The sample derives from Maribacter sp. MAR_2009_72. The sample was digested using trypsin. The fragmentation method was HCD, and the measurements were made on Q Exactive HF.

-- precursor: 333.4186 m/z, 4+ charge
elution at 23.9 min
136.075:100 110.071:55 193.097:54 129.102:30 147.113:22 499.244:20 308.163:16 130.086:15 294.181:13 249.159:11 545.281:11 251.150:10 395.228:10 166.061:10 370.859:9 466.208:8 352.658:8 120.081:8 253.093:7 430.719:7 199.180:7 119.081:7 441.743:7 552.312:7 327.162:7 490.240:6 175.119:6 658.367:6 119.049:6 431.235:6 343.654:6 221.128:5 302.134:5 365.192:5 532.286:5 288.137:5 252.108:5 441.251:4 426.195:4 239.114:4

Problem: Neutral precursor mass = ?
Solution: With 1.00728 as the proton mass, (m/z − 1.00728) × 4 = 1329.645 Da.

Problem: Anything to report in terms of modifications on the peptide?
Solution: None to report.

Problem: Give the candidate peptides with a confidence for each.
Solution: GYIHDNVHTFK, 99%

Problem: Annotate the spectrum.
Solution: y1+ 147.11; y2+ 294.18; y3+ 395.23; y4+ 532.29; y7++ 430.72; y8++ 499.24; y9+++ 370.86; y1-H2O+ 129.10; y1-NH3+ 130.09; y8-H2O++ 490.24; a2+ 193.10; internal HT 239.11; internal IH 251.15; internal HD 253.09; immonium H 110.07; immonium F 120.08; immonium Y 136.08

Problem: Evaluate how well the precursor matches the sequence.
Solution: The theoretical value, m/z 333.4189, yields a relative error of -1.0 ppm.

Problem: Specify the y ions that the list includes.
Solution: y1, y2, y3, y4, y7, y8 and y9.

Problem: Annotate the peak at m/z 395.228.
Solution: Assignment for m/z 395.228: y3+, i.e. the last 3 residues (TFK), charge 1+.

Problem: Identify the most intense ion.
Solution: Assignment for m/z 136.075: immonium Y, i.e. the immonium ion of tyrosine.